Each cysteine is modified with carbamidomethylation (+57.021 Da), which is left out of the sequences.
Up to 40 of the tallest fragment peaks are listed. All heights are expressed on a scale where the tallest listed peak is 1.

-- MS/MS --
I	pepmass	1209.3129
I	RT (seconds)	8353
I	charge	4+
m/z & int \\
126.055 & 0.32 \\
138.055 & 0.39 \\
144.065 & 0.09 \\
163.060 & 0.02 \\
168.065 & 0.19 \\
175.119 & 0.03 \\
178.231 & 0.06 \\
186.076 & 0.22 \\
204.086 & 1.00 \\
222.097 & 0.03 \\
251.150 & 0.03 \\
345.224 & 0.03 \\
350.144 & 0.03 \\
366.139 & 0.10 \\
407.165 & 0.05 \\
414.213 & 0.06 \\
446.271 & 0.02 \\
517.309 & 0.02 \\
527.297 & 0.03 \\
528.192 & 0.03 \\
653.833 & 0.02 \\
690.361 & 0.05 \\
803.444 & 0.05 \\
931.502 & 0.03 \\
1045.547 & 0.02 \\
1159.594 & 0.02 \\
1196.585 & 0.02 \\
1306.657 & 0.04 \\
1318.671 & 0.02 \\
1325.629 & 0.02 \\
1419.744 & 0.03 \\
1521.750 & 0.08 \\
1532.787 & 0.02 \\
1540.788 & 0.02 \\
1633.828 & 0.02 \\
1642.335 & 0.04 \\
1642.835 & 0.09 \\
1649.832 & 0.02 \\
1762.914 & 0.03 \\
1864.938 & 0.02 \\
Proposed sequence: IHYLYLQNNFITELPVESFQNATGLR carrying about 1753 Da of N-glycan of unsettled composition, taking the precursor as the M+1 isotope peak 0.90
Observed mass: 4833.222 Da
Identified fragments: 175.119 -> y1, 345.224 -> y3, 446.271 -> y4, 517.309 -> y5, 1318.671 -> y12, 251.150 -> b2, 414.213 -> b3, 527.297 -> b4, 690.361 -> b5, 803.444 -> b6, 931.502 -> b7, 1045.547 -> b8, 1159.594 -> b9, 1306.657 -> b10, 653.833 -> b10++, 1419.744 -> b11, 1649.832 -> b13, 1762.914 -> b14, 138.055 -> ox HexNAc fragment, 144.065 -> ox HexNAc fragment, 168.065 -> ox HexNAc-2H2O, 186.076 -> ox HexNAc-H2O, 204.086 -> ox HexNAc, 366.139 -> ox HexHexNAc, 528.192 -> ox Hex2HexNAc, 1540.788 -> Y0++, 1642.335 -> Y1++, 1642.835 -> Y1++ M+1

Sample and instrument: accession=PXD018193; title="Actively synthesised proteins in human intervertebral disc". This sample is of Homo sapiens origin. The sample: material: annulus fibrosus; treatment: ex vivo explant culture with heavy arginine and lysine in hypoxia (1% oxygen); time: 7 days; medium: arginine- and lysine-free alpha-MEM with 10% dialysed FBS, Arg6 and Lys4. Proteins were cut into peptides with trypsin. The spectra come from Orbitrap Fusion Lumos, and fragmentation was by HCD.